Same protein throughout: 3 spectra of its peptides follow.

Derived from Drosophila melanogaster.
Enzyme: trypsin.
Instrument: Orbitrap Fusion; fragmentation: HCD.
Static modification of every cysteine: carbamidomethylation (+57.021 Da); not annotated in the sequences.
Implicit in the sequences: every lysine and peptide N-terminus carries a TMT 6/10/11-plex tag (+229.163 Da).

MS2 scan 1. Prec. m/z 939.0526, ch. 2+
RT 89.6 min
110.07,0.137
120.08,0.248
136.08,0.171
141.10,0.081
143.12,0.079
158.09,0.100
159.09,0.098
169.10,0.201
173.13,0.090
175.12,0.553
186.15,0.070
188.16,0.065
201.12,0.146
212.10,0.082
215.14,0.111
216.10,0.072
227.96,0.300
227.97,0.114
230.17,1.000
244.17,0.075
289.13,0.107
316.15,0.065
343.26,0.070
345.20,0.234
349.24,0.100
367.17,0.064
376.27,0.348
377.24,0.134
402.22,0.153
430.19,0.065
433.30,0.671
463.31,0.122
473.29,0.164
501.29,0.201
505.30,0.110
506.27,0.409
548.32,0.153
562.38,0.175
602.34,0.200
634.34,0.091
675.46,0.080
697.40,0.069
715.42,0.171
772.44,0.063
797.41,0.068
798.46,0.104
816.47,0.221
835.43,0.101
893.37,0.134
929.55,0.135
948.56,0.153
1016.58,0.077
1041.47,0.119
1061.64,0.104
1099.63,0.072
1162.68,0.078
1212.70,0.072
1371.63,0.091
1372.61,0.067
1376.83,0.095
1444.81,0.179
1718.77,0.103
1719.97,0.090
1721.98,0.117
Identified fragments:
  376.27 y1
  433.30 y2
  548.32 y3
  948.56 y7
  1061.64 y8
  1162.68 y9
  1376.83 y11
  345.20 b1
  402.22 b2
  501.29 b3
  602.34 b4
  715.42 b5
  816.47 b6
  929.55 b7
  1016.58 b8
  1444.81 b12
  697.40 b5-H2O
  798.46 b6-H2O
  1099.63 b9-H2O
  1212.70 b10-H2O
  473.29 a3
  230.17 whole tag
Best candidate: DGVTLTLSTLVDGK
Probability correct: 0.99

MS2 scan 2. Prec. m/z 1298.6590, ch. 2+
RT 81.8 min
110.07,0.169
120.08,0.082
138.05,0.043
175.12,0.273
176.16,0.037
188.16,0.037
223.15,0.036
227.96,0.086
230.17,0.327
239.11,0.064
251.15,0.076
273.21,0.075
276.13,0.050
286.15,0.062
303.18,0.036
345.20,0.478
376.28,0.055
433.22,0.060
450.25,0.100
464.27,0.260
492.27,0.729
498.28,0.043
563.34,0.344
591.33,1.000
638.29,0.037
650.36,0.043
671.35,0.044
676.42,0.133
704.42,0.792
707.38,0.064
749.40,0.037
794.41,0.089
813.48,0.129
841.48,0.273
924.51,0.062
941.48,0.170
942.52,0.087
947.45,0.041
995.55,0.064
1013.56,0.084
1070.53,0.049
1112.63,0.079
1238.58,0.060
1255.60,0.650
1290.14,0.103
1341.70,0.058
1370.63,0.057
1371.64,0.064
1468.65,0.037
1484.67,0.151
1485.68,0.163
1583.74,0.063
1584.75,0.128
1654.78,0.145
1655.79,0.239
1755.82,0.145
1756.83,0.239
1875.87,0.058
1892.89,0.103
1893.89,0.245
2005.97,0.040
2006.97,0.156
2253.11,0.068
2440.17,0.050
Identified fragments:
  175.12 y1
  303.18 y2
  450.25 y3
  650.36 y5
  707.38 y6
  794.41 y7
  941.48 y8
  1070.53 y9
  1255.60 y11
  1370.63 y12
  1484.67 y13
  1583.74 y14
  1654.78 y15
  1755.82 y16
  1892.89 y17
  2005.97 y18
  345.20 b1
  492.27 b2
  591.33 b3
  704.42 b4
  841.48 b5
  942.52 b6
  1013.56 b7
  1112.63 b8
  1341.70 b10
  671.35 b10(2+)
  286.15 y2-NH3
  433.22 y3-NH3
  1238.58 y11-NH3
  1875.87 y17-NH3
  924.51 b6-H2O
  995.55 b7-H2O
  464.27 a2
  676.42 a4
  813.48 a5
  1290.14 precursor-NH3(2+)
  223.15 internal LH-CO
  239.11 internal HT
  251.15 internal LH
  276.13 internal FQ
  110.07 immonium H
  120.08 immonium F
  230.17 whole tag
  1371.64 y12+i
  1485.68 y13+i
  1655.79 y15+i
  1756.83 y16+i
Best candidate: DFVLHTAVNDGQEFSGSIFQR
Probability correct: 0.99

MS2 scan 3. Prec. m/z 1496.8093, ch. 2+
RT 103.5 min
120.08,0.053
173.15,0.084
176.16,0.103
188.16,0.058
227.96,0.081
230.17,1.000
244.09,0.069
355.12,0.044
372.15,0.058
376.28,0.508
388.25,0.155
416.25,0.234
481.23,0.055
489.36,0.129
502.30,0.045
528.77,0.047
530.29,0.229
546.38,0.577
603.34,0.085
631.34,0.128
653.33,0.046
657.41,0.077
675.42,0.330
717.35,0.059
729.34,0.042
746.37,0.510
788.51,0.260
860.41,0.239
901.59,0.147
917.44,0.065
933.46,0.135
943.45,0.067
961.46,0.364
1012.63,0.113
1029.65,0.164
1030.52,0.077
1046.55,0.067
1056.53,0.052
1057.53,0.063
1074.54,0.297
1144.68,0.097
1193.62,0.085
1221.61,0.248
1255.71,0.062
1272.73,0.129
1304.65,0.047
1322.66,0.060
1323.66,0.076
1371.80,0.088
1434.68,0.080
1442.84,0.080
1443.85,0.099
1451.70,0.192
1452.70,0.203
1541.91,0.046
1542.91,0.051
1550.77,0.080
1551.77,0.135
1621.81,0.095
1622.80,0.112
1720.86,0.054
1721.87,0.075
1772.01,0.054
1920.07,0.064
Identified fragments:
  376.28 y1
  489.36 y2
  546.38 y3
  675.42 y4
  788.51 y5
  901.59 y6
  1029.65 y7
  1144.68 y8
  1272.73 y9
  1371.80 y10
  1442.84 y11
  1541.91 y12
  1772.01 y14
  416.25 b1
  530.29 b2
  631.34 b3
  746.37 b4
  860.41 b5
  961.46 b6
  1074.54 b7
  1221.61 b8
  1322.66 b9
  1451.70 b10
  1550.77 b11
  1621.81 b12
  1720.86 b13
  657.41 y4-H2O
  1012.63 y7-NH3
  1255.71 y9-NH3
  729.34 b4-NH3
  943.45 b6-H2O
  1056.53 b7-H2O
  1304.65 b9-H2O
  1434.68 b10-NH3
  388.25 a1
  502.30 a2
  603.34 a3
  933.46 a6
  1046.55 a7
  1193.62 a8
  244.09 internal QD
  372.15 internal QDQ
  120.08 immonium F
  230.17 whole tag
  1057.53 b7-H2O+i
  1323.66 b9+i
  1443.85 y11+i
  1452.70 b10+i
  1542.91 y12+i
  1551.77 b11+i
  1622.80 b12+i
  1721.87 b13+i
Best candidate: WNTDNTLFTEVAVQDQLLEGLK
Probability correct: 0.99

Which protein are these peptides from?
Voltage-dependent anion-selective channel (porin, Q94920).

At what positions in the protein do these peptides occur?
WNTDNTLFTEVAVQDQLLEGLK (74-95), DFVLHTAVNDGQEFSGSIFQR (176-196), DGVTLTLSTLVDGK (252-265).

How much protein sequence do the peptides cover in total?
57 of 282 residues (20%).